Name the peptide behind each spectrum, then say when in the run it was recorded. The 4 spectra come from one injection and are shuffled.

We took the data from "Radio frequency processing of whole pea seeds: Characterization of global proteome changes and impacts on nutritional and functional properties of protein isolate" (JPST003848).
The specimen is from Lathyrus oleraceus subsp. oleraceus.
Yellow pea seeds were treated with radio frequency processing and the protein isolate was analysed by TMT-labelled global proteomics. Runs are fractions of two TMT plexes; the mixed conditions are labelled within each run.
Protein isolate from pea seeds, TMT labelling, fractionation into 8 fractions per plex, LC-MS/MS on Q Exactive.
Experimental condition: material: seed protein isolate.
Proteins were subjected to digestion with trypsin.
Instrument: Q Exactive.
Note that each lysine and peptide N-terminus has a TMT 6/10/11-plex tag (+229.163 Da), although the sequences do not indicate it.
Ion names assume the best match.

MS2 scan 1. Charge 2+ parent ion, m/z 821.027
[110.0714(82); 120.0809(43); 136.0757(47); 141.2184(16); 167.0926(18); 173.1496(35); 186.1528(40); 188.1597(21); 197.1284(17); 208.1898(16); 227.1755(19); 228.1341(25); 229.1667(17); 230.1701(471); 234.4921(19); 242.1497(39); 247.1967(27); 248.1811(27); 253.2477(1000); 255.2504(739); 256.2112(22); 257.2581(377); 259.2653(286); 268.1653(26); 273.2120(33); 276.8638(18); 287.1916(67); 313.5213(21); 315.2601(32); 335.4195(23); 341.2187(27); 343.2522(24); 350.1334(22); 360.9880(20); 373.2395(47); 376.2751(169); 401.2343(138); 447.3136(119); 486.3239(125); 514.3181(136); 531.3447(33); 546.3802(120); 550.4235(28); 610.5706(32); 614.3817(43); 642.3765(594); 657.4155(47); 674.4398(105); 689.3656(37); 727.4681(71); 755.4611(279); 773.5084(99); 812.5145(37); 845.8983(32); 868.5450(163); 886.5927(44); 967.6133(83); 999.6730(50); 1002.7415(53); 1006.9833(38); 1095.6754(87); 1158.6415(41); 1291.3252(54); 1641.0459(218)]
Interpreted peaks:
m/z 376.2751: y(1) +K
m/z 447.3136: y(2) +A
m/z 546.3802: y(3) +V
m/z 674.4398: y(4) +Q
m/z 773.5084: y(5) +V
m/z 886.5927: y(6) +I
m/z 999.6730: y(7) +I
m/z 287.1916: b(1) +G
m/z 401.2343: b(2) +N
m/z 514.3181: b(3) +L
m/z 642.3765: b(4) +Q
m/z 755.4611: b(5) +I
m/z 868.5450: b(6) +I
m/z 967.6133: b(7) +V
m/z 1095.6754: b(8) +Q
m/z 657.4155: y(4)-NH3
m/z 373.2395: a(2)
m/z 486.3239: a(3)
m/z 614.3817: a(4)
m/z 727.4681: a(5)
m/z 812.5145: p-NH3 2+
m/z 1641.0459: p
m/z 341.2187: internal-IVQ
m/z 230.1701: whole tag
Matches: {"GNLQIIVQVAK": "99%"}
Recorded at 64.1 min

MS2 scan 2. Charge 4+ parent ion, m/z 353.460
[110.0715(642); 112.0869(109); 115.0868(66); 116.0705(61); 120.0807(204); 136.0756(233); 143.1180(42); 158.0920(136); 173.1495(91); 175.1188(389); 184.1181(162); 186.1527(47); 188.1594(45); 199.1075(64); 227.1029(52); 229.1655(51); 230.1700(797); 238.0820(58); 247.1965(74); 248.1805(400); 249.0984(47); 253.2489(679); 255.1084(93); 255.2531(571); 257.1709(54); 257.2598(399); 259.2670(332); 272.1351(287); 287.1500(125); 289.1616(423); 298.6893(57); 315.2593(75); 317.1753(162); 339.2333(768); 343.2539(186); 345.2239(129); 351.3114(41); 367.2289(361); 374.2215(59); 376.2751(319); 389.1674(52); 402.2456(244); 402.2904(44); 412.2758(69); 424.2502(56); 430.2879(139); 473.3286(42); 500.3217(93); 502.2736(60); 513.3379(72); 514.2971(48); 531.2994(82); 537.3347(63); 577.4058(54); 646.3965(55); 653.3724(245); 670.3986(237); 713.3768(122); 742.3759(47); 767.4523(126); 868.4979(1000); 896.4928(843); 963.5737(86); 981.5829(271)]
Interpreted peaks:
m/z 175.1188: y(1) +R
m/z 289.1616: y(2) +N
m/z 402.2456: y(3) +L
m/z 367.2289: b(1) +H
m/z 184.1181: b(1) 2+
m/z 514.2971: b(2) +F
m/z 670.3986: b(3) +R
m/z 767.4523: b(4) +P
m/z 896.4928: b(5) +E
m/z 158.0920: y(1)-NH3
m/z 272.1351: y(2)-NH3
m/z 653.3724: b(3)-NH3
m/z 339.2333: a(1)
m/z 868.4979: a(5)
m/z 110.0715: Imm-H
m/z 112.0869: Imm-R-NH3
m/z 120.0807: Imm-F
m/z 230.1700: whole tag
Matches: {"HFRPELLNR": "99%"}
Recorded at 32.4 min

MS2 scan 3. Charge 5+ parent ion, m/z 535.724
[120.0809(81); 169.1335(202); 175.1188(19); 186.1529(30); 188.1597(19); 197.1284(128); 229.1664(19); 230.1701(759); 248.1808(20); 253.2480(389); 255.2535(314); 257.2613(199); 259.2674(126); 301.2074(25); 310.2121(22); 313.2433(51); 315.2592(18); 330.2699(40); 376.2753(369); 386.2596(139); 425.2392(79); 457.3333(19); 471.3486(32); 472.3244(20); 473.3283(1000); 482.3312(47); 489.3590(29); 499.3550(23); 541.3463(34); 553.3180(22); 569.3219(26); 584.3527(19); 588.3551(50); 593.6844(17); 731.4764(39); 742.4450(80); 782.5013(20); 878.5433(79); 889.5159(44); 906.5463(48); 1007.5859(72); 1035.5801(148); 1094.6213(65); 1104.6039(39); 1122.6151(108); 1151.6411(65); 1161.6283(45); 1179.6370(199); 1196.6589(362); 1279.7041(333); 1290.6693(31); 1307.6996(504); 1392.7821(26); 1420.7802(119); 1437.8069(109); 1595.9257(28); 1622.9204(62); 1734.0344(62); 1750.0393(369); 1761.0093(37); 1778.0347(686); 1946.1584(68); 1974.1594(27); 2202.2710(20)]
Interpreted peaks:
m/z 376.2753: y(1) +K
m/z 473.3283: y(2) +P
m/z 588.3551: y(3) +D
m/z 499.3550: b(2) +LR
m/z 906.5463: b(5) +PYF
m/z 1035.5801: b(6) +E
m/z 1122.6151: b(7) +S
m/z 1179.6370: b(8) +G
m/z 1307.6996: b(9) +Q
m/z 1420.7802: b(10) +L
m/z 1778.0347: b(11) +K
m/z 889.5159: b(11) 2+
m/z 1974.1594: b(13) +PV
m/z 2202.2710: b(15) +LD
m/z 782.5013: y(5)-H2O
m/z 482.3312: b(2)-NH3
m/z 742.4450: b(4)-NH3
m/z 1104.6039: b(7)-H2O
m/z 1161.6283: b(8)-H2O
m/z 1290.6693: b(9)-NH3
m/z 1761.0093: b(11)-NH3
m/z 315.2592: a(1)
m/z 878.5433: a(5)
m/z 1007.5859: a(6)
m/z 1094.6213: a(7)
m/z 1151.6411: a(8)
m/z 1279.7041: a(9)
m/z 1392.7821: a(10)
m/z 1750.0393: a(11)
m/z 1946.1584: a(13)
m/z 169.1335: internal-PV-CO
m/z 197.1284: internal-PV
m/z 310.2121: internal-PVL
m/z 425.2392: internal-PVLD
m/z 471.3486: internal-LK
m/z 120.0809: Imm-F
m/z 230.1701: whole tag
Matches: {"LRPYFESGQLKPVLDPK": "99%"}
Recorded at 60.6 min

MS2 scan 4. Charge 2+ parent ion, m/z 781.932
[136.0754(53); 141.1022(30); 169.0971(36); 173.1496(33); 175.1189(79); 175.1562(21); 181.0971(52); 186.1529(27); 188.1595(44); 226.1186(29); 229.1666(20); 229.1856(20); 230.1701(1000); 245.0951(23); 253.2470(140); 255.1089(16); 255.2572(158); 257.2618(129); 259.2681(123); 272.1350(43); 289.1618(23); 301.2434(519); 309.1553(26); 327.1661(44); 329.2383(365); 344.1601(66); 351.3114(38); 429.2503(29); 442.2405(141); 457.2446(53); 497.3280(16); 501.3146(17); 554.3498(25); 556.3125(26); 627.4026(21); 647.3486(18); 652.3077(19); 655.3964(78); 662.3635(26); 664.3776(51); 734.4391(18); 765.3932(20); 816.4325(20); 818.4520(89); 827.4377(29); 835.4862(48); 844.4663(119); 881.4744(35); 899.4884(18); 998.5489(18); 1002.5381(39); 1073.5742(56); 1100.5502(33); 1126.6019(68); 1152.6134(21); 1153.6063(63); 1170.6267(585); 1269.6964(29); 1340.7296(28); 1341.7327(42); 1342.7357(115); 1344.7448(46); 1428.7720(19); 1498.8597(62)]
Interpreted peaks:
m/z 175.1189: y(1) +R
m/z 289.1618: y(2) +N
m/z 501.3146: y(4) +LV
m/z 664.3776: y(5) +Y
m/z 329.2383: b(1) +V
m/z 497.3280: b(3) +PA
m/z 554.3498: b(4) +G
m/z 655.3964: b(5) +T
m/z 899.4884: b(7) +PM(+15.99)
m/z 272.1350: y(2)-NH3
m/z 647.3486: y(5)-NH3
m/z 844.4663: y(7)-CH4SO
m/z 1002.5381: y(9)-CH4SO
m/z 1073.5742: y(10)-CH4SO
m/z 1170.6267: y(11)-CH4SO
m/z 734.4391: b(6)-H2O
m/z 835.4862: b(7)-CH4SO
m/z 881.4744: b(7)-H2O
m/z 998.5489: b(8)-CH4SO
m/z 301.2434: a(1)
m/z 627.4026: a(5)
m/z 226.1186: internal-PAG
m/z 327.1661: internal-PAGT
m/z 136.0754: Imm-Y
m/z 230.1701: whole tag
Matches: {"VPAGTPM(+15.99)YLVNR": "99%"}
Recorded at 48.5 min